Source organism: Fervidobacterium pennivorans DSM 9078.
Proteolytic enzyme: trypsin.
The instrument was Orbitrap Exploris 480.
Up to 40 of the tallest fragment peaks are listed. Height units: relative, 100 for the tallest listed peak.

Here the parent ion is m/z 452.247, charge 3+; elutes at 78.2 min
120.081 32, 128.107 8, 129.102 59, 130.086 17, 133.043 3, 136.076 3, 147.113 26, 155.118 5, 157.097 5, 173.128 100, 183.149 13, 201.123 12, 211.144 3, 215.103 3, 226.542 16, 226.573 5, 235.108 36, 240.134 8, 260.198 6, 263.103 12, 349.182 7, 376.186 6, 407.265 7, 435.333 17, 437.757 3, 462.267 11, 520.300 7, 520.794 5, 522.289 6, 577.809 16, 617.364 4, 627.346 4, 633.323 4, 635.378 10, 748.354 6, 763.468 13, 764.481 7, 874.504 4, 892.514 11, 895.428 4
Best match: TVDFEKLDFLK (99%)
Modified residues: none
Calculated monoisotopic mass: 1353.7180 Da
Share of listed intensity explained: 75%
From protein: PLP-dependent enzyme possibly involved in cell wall biogenesis (Ferpe_0596, H9UB33)
Explained peaks: F immonium 120.081 | y1-H2O 129.102 | y1-NH3 130.086 | y1 147.113 | a2 173.128 | b2 201.123 | int(VD) 215.103 | int(DF-CO) 235.108 | y2 260.198 | int(DF) 263.103 | int(LDF) 376.186 | y3 407.265 | y7-H2O^2+ 437.757 | y8^2+ 520.300 | y4 522.289 | y9^2+ 577.809 | y5-H2O 617.364 | y10^2+ 627.346 | y5 635.378 | y6 763.468 | y7-H2O 874.504 | y7 892.514